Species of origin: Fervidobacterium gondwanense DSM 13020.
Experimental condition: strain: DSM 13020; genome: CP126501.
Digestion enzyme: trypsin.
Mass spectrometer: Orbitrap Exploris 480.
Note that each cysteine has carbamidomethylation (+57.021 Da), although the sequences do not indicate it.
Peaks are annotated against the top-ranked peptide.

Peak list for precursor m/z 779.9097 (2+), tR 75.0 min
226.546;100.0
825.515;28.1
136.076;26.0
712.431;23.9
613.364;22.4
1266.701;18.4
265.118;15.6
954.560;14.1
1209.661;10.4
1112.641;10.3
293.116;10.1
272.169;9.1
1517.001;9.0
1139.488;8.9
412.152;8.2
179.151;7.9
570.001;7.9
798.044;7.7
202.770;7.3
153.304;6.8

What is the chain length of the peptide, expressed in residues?
14 amino acid residues.

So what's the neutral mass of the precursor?
Result 1557.805 Da; calc: (m/z − 1.00728) × 2.

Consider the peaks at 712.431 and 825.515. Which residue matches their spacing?
A gap of 113.084 fits leucine or isoleucine (L/I), residue mass 113.084.

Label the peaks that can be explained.
272.17 [y2 +PR], 613.36 [y5 +VEL], 712.43 [y6 +V], 825.52 [y7 +L], 954.56 [y8 +E], 1112.64 [y10 +GT], 1266.70 [y12 +GP], 293.12 [b2 +YE], 265.12 [a2], 136.08 [immonium Y]

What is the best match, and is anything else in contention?
YEGPGTELVVELPR
How sure: secure, 99%